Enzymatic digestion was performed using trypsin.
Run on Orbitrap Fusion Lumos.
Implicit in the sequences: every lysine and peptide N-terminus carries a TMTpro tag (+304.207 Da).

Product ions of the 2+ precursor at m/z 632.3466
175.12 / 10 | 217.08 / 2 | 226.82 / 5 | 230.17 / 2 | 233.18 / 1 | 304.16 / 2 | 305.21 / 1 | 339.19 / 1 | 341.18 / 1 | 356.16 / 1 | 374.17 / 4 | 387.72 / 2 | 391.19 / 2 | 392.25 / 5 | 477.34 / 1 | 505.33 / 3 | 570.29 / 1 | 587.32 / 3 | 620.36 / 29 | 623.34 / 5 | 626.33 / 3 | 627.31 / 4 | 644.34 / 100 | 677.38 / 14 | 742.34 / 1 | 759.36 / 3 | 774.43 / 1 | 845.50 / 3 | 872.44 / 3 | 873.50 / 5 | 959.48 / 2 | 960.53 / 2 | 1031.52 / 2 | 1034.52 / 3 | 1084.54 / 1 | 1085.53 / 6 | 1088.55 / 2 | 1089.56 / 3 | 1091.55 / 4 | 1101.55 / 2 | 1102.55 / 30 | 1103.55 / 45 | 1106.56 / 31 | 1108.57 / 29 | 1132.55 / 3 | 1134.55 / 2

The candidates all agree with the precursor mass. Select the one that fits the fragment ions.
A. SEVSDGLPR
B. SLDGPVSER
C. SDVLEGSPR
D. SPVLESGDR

Candidate B. Ion types: b and y; matched: 6 for A, 14 for B, 4 for C and 4 for D.

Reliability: 99%
Fragment assignments: 644.34 = y6, 620.36 = b3, 677.38 = b4, 175.12 = y1, 623.34 = p-H2O++, 873.50 = b6, 392.25 = b1, 374.17 = y3-NH3, 627.31 = y6-NH3, 587.32 = y5, 845.50 = a6, 759.36 = y7, 505.33 = b2, 626.33 = y6-H2O, 872.44 = y8, 960.53 = b7, 391.19 = y3, 217.08 = internal SE, 304.16 = y2, 305.21 = cleaved tag, 774.43 = b5, 742.34 = y7-NH3, 570.29 = y5-NH3, 477.34 = a2, 341.18 = internal GPVS